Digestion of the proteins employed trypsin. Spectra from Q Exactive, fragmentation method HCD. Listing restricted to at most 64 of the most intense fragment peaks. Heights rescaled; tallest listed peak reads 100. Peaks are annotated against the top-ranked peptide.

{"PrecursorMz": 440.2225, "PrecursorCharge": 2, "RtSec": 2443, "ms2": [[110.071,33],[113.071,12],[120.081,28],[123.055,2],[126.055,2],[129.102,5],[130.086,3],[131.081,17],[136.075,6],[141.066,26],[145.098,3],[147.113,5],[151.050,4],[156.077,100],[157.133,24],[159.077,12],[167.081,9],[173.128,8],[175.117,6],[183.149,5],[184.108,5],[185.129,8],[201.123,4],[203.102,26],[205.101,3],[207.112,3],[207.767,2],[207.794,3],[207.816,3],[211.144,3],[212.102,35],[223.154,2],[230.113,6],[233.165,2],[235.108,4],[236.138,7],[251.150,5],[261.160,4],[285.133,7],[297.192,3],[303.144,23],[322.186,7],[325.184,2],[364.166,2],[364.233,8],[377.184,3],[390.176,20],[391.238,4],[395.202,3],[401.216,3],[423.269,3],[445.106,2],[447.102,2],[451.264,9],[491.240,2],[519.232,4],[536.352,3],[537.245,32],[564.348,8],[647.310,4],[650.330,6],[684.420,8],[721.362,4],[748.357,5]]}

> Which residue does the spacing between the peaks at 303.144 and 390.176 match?
The match is serine (S): gap 87.032, residue mass 87.032.

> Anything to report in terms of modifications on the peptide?
No modifications to list.

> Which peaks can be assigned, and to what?
156.077 y1, 212.102 b3-18, 110.071 imm H, 537.245 y4, 120.081 imm F, 141.066 b2-18, 157.133 int(AI-28), 303.144 y2, 390.176 y3, 131.081 a2, 159.077 b2, 185.129 int(AI), 285.133 y2-18, 230.113 b3, 650.330 y5, 721.362 y6, 519.232 y4-18, 261.160 int(IF), 235.108 int(FS), 207.112 int(FS-28), 233.165 int(IF-28), 325.184 b4-18

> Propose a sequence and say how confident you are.
GTAIFSFH
Confidence: 99%
Close rivals: n/a

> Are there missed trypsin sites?
No, none.